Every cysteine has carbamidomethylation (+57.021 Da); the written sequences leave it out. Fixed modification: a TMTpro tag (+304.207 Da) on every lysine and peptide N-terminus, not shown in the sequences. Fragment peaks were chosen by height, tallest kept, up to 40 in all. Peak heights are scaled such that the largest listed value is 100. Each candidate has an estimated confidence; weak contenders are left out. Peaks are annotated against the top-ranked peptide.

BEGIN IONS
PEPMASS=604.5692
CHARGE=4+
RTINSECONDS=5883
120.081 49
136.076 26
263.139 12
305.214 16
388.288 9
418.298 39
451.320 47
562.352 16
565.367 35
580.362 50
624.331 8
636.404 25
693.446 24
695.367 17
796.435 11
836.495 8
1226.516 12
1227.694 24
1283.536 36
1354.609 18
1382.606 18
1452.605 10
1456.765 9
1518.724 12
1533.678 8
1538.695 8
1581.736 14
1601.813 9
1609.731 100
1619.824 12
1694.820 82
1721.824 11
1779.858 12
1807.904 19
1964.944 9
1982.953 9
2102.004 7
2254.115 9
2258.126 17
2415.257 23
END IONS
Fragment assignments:
m/z 451.320: y1
m/z 580.362: y2
m/z 693.446: y3
m/z 1456.765: y10
m/z 1619.824: y11
m/z 1779.858: y12
m/z 418.298: b1
m/z 565.367: b2
m/z 636.404: b3
m/z 796.435: b4
m/z 1226.516: b7
m/z 1283.536: b8
m/z 1382.606: b9
m/z 1609.731: b11
m/z 1964.944: b14
m/z 562.352: y2-H2O
m/z 1601.813: y11-H2O
m/z 1354.609: a9
m/z 1581.736: a11
m/z 2415.257: precursor
m/z 120.081: immonium F
m/z 136.076: immonium Y
m/z 305.214: tag ion
Suggested sequence: LFACYNDGVINLLEK with a calcium ion in place of two protons (+37.947 Da) (unlocalised) (prob. 90%)
Protein: Clathrin coat assembly protein AP180 (Snap91, Q05140); Location: 207-221; Measured neutral mass: 2414.248 Da

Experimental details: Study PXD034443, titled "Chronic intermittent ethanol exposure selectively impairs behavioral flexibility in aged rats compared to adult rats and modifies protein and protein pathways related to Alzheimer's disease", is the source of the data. Taxon: Rattus norvegicus. Sample details: material: hippocampus; time: aged (70 weeks old at start); tmt mix: ethanol gavage and water gavage rats; fraction: 14. The protease used was trypsin. Tandem mass spectra were obtained on Q Exactive HF.